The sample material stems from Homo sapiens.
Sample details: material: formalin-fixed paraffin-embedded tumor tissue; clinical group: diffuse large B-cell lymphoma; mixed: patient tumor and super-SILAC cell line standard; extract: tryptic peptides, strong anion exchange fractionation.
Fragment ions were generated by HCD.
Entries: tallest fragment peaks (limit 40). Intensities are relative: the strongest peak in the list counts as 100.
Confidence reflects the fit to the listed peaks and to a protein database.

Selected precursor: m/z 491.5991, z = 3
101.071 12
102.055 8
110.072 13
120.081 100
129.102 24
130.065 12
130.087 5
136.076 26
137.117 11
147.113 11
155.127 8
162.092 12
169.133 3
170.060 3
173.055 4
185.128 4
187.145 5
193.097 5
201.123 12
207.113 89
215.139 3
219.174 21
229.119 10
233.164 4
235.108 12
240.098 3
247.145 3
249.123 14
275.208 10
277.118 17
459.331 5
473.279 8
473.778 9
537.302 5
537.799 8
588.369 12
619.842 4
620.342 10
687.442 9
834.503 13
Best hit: SFFEQFVEAIKK (very strong)
PTMs: none | Chemical formula: C71H105N15O19 | Monoisotopic mass: 1471.7711 Da | Protein match: Rho GTPase-activating protein 15 (ARHGAP15, Q53QZ3) | Position in protein: 370-381 | Organism: Homo sapiens | Observed mass: 1471.775 Da | Order not shown by the fragments: S1-F2, F3-Q5, A9-I10
Ions assigned: 147.113 -> y1 | 275.208 -> y2 | 459.331 -> y4 | 588.369 -> y5 | 687.442 -> y6 | 834.503 -> y7 | 619.842 -> y10++ | 235.108 -> b2 | 129.102 -> y1-H2O | 130.087 -> y1-NH3 | 473.279 -> y8-NH3++ | 537.302 -> y9-H2O++ | 537.799 -> y9-NH3++ | 207.113 -> a2 | 185.128 -> int(AI) | 201.123 -> int(VE-CO) | 229.119 -> int(VE) | 247.145 -> int(FV) | 249.123 -> int(FE-CO) | 277.118 -> int(FE) | 101.071 -> Q immonium | 102.055 -> E immonium | 120.081 -> F immonium | 473.778 -> y8-NH3++ 13C